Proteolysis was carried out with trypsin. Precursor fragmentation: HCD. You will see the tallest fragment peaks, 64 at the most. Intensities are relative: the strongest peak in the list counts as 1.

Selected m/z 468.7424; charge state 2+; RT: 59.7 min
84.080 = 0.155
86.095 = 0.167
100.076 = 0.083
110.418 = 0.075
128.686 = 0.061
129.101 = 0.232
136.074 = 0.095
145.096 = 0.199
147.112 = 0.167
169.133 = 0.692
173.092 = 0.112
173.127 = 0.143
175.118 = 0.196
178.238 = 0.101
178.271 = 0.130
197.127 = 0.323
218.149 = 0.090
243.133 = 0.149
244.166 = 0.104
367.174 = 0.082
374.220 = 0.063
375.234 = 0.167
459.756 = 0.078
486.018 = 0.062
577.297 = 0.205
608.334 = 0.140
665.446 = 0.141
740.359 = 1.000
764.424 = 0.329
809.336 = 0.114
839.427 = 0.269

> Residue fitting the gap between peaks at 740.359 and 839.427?
Gap of 99.068 observed, consistent with residue mass 99.068 for valine (V).

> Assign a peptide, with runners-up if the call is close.
PVYSDISR [very high]

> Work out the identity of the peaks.
imm(L/I)	86.095
imm(Y)	136.074
a(2)	169.133
y(1)	175.118
b(2)	197.127
y(3)	375.234
y(5)	577.297
y(6)	740.359
y(7)	839.427

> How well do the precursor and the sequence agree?
Calculated m/z: 468.7429; error: -1.1 ppm.